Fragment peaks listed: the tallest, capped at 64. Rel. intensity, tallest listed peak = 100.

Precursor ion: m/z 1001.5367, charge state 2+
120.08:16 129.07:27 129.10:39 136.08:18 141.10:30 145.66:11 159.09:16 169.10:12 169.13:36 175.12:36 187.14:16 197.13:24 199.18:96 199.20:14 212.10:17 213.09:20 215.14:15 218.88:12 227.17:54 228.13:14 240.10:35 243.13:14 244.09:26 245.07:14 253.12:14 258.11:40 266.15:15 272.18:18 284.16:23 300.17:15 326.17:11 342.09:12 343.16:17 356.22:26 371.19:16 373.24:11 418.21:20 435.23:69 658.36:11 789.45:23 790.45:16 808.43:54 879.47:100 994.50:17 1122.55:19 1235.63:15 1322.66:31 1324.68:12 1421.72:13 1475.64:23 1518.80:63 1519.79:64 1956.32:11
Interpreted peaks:
  175.12 y1 +R
  435.23 y3 +PY
  808.43 y6 +PLY
  879.47 y7 +A
  994.50 y8 +D
  1122.55 y9 +Q
  1235.63 y10 +I
  1322.66 y11 +S
  1421.72 y12 +V
  1518.80 y13 +P
  227.17 b2 +LI
  356.22 b3 +E
  418.21 y3-NH3
  199.18 a2
  141.10 int AP-CO
  169.10 int AP
  169.13 int PV-CO
  197.13 int PV
  215.14 int IE-CO
  240.10 int EQ-H2O
  243.13 int IE
  244.09 int QD
  258.11 int EQ
  266.15 int PVS-H2O
  284.16 int PVS
  371.19 int IEQ
  136.08 immonium Y
Best hit: LIEQPVSIQDAPLYPYR - toss-up; or IIEQPVSIQDAPLYPYR - toss-up
Neutral mass: 2001.059 Da

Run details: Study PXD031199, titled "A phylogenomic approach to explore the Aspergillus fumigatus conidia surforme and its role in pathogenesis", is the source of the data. The sample: material: conidial surface peptides (trypsin shaving); medium: potato dextrose agar. Proteins were proteolysed with trypsin. Spectra were acquired on Q Exactive HF.